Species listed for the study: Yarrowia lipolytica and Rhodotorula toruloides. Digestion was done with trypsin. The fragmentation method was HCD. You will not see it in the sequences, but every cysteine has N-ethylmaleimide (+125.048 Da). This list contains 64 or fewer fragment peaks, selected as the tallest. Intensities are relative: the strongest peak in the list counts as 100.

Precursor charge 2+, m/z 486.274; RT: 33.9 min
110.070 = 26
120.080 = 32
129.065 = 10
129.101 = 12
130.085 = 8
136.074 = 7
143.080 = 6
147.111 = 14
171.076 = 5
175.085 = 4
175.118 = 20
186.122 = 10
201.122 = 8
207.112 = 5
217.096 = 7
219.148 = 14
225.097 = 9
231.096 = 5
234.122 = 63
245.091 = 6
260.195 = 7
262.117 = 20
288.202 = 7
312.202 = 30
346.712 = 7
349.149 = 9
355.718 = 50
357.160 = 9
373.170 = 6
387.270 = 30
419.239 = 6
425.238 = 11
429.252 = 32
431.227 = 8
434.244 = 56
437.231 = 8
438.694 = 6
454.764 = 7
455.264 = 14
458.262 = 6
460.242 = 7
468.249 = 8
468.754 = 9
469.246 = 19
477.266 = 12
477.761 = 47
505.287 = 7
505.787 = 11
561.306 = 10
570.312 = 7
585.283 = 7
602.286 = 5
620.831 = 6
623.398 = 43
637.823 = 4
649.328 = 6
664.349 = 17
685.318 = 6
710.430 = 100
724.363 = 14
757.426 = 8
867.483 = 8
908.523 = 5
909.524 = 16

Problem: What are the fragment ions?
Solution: 175.118 y1, 288.202 y2, 387.270 y3, 623.398 y5, 312.202 y5^2, 710.430 y6, 355.718 y6^2, 429.252 y7^2, 262.117 b2, 349.149 b3, 585.283 b5, 346.712 y6-H2O^2, 245.091 b2-NH3, 234.122 a2, 477.266 p-H2O^2, 477.761 p-NH3^2, 225.097 int. SH, 110.070 imm. H, 120.080 imm. F

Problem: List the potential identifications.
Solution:
1) NFSHVVLR (confidence 0.98)

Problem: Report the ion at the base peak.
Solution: The ion observed at m/z 710.430 is y6. It represents the last 6 residues (SHVVLR), charge 1+.